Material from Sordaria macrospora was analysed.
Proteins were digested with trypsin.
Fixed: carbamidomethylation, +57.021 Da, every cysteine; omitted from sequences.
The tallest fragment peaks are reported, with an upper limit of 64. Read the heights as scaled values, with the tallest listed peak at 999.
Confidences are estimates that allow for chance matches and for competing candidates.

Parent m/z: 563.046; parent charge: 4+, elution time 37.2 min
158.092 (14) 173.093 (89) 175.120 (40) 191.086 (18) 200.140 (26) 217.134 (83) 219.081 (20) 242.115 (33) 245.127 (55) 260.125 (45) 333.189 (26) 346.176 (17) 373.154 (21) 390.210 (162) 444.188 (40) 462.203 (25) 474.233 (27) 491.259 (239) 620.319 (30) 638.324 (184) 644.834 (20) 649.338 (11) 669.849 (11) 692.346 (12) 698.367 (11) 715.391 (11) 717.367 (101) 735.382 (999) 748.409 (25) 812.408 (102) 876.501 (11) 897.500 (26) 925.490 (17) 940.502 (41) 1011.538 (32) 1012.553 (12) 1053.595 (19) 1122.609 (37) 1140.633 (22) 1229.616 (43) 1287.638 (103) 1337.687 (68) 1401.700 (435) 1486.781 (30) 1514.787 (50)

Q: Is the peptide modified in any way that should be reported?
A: Yes, list oxidation on M12.

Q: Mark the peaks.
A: [(158.092, "y1-NH3+"), (173.093, "b2+"), (175.120, "y1+"), (191.086, "internal SM-CO"), (200.140, "internal AK"), (219.081, "internal SM"), (242.115, "b3-H2O+"), (245.127, "y2-NH3+"), (260.125, "b3+"), (333.189, "y3+"), (346.176, "internal PFT"), (373.154, "b4-H2O+"), (390.210, "y4+"), (444.188, "b5-H2O+"), (462.203, "b5+"), (474.233, "y5-NH3+"), (491.259, "y5+"), (620.319, "y6-H2O+"), (638.324, "y6+"), (698.367, "internal PRPISM(ox)"), (717.367, "y7-H2O+"), (735.382, "y7+"), (940.502, "b9+"), (1053.595, "b10+"), (1122.609, "b11-H2O+"), (1140.633, "b11+"), (1401.700, "b13+"), (1514.787, "b14+")]

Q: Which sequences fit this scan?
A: {"TASMAKPRPISM(ox)NLPFTGASR": "secure"}

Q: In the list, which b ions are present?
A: b2, b3, b5, b9, b10, b11, b13 and b14.

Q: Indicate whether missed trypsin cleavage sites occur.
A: None were missed.

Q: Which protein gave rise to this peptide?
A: Linoleate diol synthase (SMACR_09193, A0A8S9A3N1), residues 36 to 56.